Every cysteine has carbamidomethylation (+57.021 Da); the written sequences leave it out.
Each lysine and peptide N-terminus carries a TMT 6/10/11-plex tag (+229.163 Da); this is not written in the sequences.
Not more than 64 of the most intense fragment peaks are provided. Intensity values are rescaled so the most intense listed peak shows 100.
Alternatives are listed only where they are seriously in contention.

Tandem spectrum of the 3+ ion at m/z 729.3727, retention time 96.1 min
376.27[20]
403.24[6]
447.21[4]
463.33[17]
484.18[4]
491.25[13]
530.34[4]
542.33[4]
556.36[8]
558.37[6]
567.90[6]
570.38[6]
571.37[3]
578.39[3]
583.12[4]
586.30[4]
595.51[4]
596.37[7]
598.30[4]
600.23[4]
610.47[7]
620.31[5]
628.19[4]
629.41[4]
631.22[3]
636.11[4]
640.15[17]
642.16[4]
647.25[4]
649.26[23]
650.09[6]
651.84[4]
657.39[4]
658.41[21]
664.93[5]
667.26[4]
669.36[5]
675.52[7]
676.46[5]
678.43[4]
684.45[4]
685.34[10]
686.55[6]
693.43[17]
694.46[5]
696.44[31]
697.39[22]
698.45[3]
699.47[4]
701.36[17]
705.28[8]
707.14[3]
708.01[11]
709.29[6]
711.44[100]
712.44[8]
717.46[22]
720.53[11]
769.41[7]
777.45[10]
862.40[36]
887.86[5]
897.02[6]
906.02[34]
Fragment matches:
  376.27 y1
  463.33 y2
  777.45 y4
  862.40 b14^2
  696.44 b12-18^2
  649.26 y3 or b11^2
  705.28 b12^2 or a5
Peptide call: M(+15.99)APSTCASTGSLQWSK
Est. probability: 90%
Precursor error: +2.3 ppm
Protein: Disintegrin and metalloproteinase domain-containing protein 10 (Adam10, O35598)
Protein positions: 603-618
Order not fixed by the main ion series: M1-L12, Q13-W14

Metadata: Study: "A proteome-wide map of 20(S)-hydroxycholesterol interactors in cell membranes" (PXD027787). The sample originates from Mus musculus. Recorded for this sample: strain: NIH3T3; material: cell lysate; extract: biotinylated 20(S)-hydroxycholesterol probe pulldown; method: TMT6plex labelling, real-time search. Protease used: trypsin. Dissociation method: CID. The fragment scans are low resolution (about ±0.5 m/z).